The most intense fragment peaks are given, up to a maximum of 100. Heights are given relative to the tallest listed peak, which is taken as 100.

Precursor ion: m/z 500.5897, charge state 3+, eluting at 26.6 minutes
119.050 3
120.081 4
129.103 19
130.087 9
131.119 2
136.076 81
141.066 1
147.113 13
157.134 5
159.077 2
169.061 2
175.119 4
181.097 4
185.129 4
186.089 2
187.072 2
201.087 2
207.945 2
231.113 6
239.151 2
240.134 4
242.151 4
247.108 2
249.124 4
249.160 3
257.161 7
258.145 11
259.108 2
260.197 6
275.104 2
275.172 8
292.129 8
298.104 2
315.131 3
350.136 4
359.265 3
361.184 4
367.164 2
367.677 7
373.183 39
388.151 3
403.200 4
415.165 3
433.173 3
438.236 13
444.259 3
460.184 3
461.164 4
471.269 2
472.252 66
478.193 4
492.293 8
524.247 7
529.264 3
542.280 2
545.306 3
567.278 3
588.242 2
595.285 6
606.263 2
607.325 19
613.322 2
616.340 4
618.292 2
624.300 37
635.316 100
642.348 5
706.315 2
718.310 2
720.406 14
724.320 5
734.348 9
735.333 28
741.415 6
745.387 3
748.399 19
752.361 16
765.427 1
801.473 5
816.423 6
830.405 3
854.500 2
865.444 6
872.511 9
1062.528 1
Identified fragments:
147.113 → y1
275.172 → y2
438.236 → y3
567.278 → y4
624.300 → y5
752.361 → y6
865.444 → y7
373.183 → b3
472.252 → b4
635.316 → b5
748.399 → b6
1062.528 → b9
129.103 → y1-H2O
130.087 → y1-NH3
257.161 → y2-H2O
258.145 → y2-NH3
734.348 → y6-H2O
735.333 → y6-NH3
367.677 → y6-H2O 2+
618.292 → b5-NH3
444.259 → a4
607.325 → a5
720.406 → a6
159.077 → internal GE-CO
169.061 → internal GE-H2O
186.089 → internal QG
187.072 → internal GE
242.151 → internal LQ
292.129 → internal YQ
315.131 → internal QGE
350.136 → internal GEY
478.193 → internal QGEY
136.076 → immonium Y
Likeliest peptide: RTDVYLQGEYQK
Estimated probability: 99%
Mods: none
Intensity explained: 75%
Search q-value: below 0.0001
Observed mass: 1498.747 Da
Order not shown by the fragments: R1-D3
Likely also present: ALAEAGAEIR [z=2] - y1 175.119, b2 185.129, y5 545.306, y6 616.340, y7 745.387, y8 816.423

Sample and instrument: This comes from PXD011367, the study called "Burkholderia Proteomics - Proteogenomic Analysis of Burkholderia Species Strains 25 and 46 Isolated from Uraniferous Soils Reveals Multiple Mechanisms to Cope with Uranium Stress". The sample originates from Burkholderia sp. H5.7(2011). Experimental condition: strain: SRS-46; genome: SAMN08567954; material: cells; treatment: untreated (no uranium); dose: 0 µM uranium; time: 1 day; medium: 4 M medium with 0.04% yeast extract. The digesting enzyme was trypsin. Acquisition instrument: Q Exactive.